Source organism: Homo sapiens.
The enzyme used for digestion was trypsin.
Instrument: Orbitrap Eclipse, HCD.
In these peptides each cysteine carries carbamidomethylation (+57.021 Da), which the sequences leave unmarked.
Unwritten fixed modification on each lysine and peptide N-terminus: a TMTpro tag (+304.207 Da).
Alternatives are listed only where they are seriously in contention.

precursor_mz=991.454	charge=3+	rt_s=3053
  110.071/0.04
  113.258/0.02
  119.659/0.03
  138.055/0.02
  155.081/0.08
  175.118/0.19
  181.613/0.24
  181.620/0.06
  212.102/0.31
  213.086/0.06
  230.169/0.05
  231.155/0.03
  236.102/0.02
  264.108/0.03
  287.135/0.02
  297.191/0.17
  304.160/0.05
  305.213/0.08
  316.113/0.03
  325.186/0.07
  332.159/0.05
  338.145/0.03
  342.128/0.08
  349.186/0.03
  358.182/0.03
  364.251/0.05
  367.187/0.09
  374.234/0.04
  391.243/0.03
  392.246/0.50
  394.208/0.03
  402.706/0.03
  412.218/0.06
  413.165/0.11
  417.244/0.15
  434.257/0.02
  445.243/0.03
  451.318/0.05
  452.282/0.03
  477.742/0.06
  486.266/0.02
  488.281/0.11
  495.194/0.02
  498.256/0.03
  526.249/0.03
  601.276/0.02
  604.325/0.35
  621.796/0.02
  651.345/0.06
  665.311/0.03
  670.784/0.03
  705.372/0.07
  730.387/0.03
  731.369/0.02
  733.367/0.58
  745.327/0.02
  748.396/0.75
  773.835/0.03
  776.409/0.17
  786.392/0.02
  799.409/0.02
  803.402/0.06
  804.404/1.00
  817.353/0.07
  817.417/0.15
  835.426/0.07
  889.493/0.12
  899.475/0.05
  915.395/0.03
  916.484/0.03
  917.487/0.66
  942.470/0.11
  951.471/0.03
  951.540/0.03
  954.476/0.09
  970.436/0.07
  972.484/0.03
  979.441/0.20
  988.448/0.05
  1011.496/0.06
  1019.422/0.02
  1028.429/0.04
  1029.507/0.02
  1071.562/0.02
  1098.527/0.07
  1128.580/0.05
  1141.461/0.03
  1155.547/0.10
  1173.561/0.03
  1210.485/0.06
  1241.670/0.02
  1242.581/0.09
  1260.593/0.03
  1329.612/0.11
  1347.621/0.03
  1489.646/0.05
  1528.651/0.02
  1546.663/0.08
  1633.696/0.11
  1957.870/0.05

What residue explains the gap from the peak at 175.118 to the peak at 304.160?
The gap is 129.042, which matches glutamate (E), residue mass 129.043.

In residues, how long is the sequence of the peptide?
Length: 26 residues.

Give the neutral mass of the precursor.
Take the m/z, subtract 1.00728, multiply what remains by 3, and you get 2971.340 Da.

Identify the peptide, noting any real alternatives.
SPDEALPGGLSGCSSGSGHS[+79.9663]PYALER
Chance of being right: 90%
Close rivals: none in contention

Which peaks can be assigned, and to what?
ion	m/z
y1+ +R	175.12
y2+ +E	304.16
y3+ +L	417.24
y4+ +A	488.28
y5+ +Y	651.35
y6+ +P	748.40
y7+ +S[+79.9663]	915.40
y12++	670.78
y20++	1028.43
b1+ +S	392.25
b3+ +PD	604.33
b4+ +E	733.37
b5+ +A	804.40
b6+ +L	917.49
b8+ +PG	1071.56
b9+ +G	1128.58
b10+ +L	1241.67
y2-NH3+	287.14
y6-H2O+	730.39
y6-NH3+	731.37
y7-H3PO4+	817.42
y8-H3PO4+	954.48
y8-H3PO4++	477.74
y9-H3PO4+	1011.50
y10-H3PO4+	1098.53
y11-H3PO4+	1155.55
y12-H3PO4+	1242.58
y12-H3PO4++	621.80
y13-H3PO4+	1329.61
y13-H3PO4++	665.31
y14-H3PO4+	1489.65
y14-H3PO4++	745.33
y15-H3PO4+	1546.66
y15-H3PO4++	773.84
y16-H3PO4+	1633.70
y16-H3PO4++	817.35
y20-H3PO4+	1957.87
y20-H3PO4++	979.44
y20-H2O++	1019.42
b5-H2O+	786.39
b6-H2O+	899.48
a1+	364.25
a4+	705.37
a5+	776.41
a6+	889.49
int(PG)	155.08
int(PGG)	212.10
int(PD)	213.09
int(DEA)	316.11
int(LPGG)	325.19
int(PYA)	332.16
int(PDE)	342.13
int(PGGLS)	412.22
int(PDEA)	413.17
int(PYAL)	445.24
int(PDEAL)	526.25
immonium H	110.07
cleaved tag	305.21

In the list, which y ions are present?
y1, y2, y3, y4, y5, y6, y7, y12 and y20.